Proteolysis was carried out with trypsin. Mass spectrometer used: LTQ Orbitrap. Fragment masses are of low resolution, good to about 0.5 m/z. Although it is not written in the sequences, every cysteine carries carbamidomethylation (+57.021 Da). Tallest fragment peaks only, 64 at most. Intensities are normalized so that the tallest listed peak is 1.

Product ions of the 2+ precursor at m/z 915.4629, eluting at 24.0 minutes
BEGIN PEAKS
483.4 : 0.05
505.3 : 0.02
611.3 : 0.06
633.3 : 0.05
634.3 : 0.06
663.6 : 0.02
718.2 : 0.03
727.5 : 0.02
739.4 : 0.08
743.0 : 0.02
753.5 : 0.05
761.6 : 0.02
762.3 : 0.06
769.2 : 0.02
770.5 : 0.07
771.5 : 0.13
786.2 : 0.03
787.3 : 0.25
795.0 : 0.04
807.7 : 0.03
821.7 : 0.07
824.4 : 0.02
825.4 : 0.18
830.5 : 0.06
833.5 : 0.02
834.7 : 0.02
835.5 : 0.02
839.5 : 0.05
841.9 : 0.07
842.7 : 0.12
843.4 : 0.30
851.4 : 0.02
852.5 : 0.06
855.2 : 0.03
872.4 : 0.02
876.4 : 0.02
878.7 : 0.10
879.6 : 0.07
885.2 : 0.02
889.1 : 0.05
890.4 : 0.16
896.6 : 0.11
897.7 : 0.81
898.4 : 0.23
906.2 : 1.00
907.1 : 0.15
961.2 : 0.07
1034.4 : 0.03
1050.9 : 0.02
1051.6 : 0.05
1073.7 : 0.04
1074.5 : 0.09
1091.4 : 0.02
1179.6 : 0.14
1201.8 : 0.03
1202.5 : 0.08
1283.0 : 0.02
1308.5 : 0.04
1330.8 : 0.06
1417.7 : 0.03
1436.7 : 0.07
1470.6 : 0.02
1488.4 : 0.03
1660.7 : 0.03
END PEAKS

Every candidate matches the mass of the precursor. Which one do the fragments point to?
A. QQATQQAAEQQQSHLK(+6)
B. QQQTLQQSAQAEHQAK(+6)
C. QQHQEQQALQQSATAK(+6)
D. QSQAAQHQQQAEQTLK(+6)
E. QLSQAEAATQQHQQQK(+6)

The peptide is QQHQEQQALQQSATAK(+6) (C). Tally of matched b and y ions: 4 for A, 6 for B, 15 for C, 4 for D and 3 for E.

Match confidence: firm
Ion assignments: 483.4 [y5]; 611.3 [y6]; 739.4 [y7]; 852.5 [y8]; 1051.6 [y10]; 1179.6 [y11]; 1308.5 [y12]; 1436.7 [y13]; 787.3 [y14^2+]; 851.4 [y15^2+]; 1091.4 [b9]; 1034.4 [y10-NH3]; 633.3 [b5-H2O]; 634.3 [b5-NH3]; 762.3 [b6-NH3]; 890.4 [b7-NH3]; 961.2 [b8-NH3]; 1074.5 [b9-NH3]; 1202.5 [b10-NH3]; 1417.7 [b12-NH3]; 1660.7 [b15-NH3]; 906.2 [p-H2O^2+]